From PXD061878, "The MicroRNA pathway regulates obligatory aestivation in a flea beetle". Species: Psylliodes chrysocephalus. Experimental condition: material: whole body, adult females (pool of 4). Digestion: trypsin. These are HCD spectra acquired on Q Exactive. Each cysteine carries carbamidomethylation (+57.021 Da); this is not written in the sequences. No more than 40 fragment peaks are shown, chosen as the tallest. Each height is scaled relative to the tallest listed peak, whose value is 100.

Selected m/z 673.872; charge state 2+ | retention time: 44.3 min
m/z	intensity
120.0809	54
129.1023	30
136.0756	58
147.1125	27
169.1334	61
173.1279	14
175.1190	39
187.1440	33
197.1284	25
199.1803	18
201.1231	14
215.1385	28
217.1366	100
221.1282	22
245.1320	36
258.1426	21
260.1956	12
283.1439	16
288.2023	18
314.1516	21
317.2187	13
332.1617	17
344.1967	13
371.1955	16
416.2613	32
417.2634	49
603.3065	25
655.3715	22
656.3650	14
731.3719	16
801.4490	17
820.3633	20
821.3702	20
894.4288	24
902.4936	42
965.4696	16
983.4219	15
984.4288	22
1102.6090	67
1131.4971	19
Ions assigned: 129.1023 = y1-H2O; 147.1125 = y1; 217.1366 = a2; 245.1320 = b2; 260.1956 = y2; 314.1516 = b3-H2O; 317.2187 = y3; 332.1617 = b3; 655.3715 = y6-NH3; 801.4490 = y7; 902.4936 = y8; 1102.6090 = y10
Peptide call: IMSLTEQNIGLK
How sure: 99%
Formula: C58H103N15O19S
Theoretical neutral mass: 1345.7275 Da
Intensity explained: 36%
Bond coverage: 7 of 11
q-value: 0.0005